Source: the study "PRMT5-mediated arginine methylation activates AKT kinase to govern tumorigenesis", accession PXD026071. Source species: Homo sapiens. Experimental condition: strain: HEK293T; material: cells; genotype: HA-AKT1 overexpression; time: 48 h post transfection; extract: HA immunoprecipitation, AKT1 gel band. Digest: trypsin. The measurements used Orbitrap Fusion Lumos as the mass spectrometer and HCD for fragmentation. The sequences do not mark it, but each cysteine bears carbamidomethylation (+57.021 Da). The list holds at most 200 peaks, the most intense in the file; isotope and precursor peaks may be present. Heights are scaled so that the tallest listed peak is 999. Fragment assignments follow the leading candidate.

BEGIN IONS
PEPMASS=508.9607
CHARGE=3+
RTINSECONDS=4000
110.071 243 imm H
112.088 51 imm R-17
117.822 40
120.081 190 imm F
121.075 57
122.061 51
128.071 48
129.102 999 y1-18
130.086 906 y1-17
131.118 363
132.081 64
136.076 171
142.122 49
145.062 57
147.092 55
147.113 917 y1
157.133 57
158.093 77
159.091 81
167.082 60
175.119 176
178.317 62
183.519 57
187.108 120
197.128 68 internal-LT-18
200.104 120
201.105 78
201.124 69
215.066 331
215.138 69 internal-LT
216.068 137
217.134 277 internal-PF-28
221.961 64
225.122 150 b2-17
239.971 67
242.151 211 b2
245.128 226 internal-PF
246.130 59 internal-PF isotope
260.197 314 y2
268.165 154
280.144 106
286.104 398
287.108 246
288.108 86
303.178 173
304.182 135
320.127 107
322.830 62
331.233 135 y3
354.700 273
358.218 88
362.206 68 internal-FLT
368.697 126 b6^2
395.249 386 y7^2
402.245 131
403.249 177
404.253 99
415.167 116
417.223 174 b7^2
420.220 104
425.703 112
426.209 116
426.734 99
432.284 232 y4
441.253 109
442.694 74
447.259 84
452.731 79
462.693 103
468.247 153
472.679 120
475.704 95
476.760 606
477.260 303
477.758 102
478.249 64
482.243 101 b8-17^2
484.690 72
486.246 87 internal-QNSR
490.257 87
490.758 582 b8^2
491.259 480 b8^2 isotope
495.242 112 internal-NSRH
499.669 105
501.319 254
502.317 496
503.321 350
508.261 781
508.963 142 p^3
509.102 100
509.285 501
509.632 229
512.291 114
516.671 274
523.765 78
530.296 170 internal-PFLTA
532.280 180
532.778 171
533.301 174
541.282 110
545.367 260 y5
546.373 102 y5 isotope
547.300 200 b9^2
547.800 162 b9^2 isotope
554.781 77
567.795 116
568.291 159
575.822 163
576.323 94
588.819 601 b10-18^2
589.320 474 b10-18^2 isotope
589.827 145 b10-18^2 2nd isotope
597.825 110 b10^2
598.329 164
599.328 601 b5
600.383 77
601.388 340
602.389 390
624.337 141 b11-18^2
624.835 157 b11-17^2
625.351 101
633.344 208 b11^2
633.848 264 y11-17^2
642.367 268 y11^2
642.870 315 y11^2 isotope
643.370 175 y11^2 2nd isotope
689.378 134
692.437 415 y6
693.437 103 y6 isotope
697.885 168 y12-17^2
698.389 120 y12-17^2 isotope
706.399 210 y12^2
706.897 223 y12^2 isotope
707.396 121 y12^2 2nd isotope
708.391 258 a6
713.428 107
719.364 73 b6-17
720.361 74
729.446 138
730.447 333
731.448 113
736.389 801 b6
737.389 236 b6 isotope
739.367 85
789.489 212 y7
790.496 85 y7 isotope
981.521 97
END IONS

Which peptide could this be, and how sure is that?
LQNSRHPFLTALK
Confidence in the match: very strong, 98%